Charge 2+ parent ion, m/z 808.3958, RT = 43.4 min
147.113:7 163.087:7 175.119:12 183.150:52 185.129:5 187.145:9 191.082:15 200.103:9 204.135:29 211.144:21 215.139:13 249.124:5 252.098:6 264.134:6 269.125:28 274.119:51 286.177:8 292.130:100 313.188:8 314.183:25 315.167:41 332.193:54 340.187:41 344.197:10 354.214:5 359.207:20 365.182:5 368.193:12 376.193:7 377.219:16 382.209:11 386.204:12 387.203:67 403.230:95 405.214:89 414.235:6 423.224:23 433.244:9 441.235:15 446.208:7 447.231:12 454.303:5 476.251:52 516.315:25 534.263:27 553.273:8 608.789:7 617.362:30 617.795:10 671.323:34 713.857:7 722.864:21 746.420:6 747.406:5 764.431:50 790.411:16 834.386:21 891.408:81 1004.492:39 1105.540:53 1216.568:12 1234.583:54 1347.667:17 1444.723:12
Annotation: y1 (175.119); b3 (269.125); int. PIE (340.187); a4 (354.214); y3 (376.193); b4 (382.209); int. PIET (441.235); y8^2 (446.208); y4 (447.231); y5 (534.263); y10^2 (553.273); y11-18^2 (608.789); y11^2 (617.795); y6 (671.323); y13-18^2 (713.857); y13^2 (722.864); y7 (834.386); y8 (891.408); y9 (1004.492); y10 (1105.540); y11-18 (1216.568); y11 (1234.583); y12 (1347.667); y13 (1444.723)
Likeliest peptide: (carb)-GAPIETLGYHSASNR
ID confidence: 99%
Competing matches: n/a
Mods: carbamylation on the N-terminus
Chemical formula: C68H106N22O24
Monoisotopic mass: 1614.7750 Da
Precursor mass error: +1.2 ppm
Matched intensity: 35%
Bonds covered: 12 of 14
Source protein: Regulation of nuclear pre-mRNA domain-containing protein 2 (RPRD2, Q5VT52)
Protein positions: 1082-1096
Neutral mass: 1614.777 Da

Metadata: Species: Homo sapiens. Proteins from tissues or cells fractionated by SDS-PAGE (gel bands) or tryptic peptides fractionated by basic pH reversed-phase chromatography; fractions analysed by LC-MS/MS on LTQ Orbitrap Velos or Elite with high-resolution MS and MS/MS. Experimental condition: clinical group: histologically normal; time: adult; material: CD4+ T cells; extract: basic reversed-phase peptide fractionation; method: basic reversed-phase fractionation, LTQ Orbitrap Elite; fraction: 04. The proteins were cleaved with trypsin. Fragmentation used: HCD.